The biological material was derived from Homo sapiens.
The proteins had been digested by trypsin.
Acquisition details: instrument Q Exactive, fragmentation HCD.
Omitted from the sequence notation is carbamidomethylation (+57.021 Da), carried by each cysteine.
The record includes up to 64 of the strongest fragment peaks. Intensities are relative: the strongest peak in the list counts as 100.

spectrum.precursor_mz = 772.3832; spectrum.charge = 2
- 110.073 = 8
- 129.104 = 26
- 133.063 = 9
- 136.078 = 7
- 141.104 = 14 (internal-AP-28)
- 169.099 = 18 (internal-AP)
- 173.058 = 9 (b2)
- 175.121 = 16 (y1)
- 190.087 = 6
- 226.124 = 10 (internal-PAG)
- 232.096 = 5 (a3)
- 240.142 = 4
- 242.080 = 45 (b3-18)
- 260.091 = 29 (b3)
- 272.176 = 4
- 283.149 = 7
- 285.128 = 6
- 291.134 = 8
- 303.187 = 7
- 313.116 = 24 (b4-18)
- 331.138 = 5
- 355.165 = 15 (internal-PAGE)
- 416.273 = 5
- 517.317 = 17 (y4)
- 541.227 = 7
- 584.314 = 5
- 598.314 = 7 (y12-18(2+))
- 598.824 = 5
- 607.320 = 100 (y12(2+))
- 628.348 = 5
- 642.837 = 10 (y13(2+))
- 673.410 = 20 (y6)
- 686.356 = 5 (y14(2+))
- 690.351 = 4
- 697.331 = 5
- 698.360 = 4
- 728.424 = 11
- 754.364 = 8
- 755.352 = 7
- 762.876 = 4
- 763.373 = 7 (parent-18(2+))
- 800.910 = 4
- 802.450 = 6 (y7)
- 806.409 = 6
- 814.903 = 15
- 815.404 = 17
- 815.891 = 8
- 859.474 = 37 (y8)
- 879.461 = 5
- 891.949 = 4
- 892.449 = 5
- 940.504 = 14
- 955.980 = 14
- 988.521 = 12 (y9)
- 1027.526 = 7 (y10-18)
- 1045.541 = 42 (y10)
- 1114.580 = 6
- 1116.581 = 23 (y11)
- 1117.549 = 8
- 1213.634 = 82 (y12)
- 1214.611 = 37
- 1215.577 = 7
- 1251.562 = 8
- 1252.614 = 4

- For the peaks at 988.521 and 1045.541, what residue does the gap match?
  Gap: 57.020 | Match: glycine (G) | Residue mass: 57.021

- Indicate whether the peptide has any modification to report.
  No reportable modification.

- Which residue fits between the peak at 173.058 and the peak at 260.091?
  The spacing of 87.033 matches serine (S), whose residue mass is 87.032.

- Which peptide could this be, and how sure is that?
  DGSAPAGEGEGVTLQR
Posterior probability: 0.99
Alternatives: n/a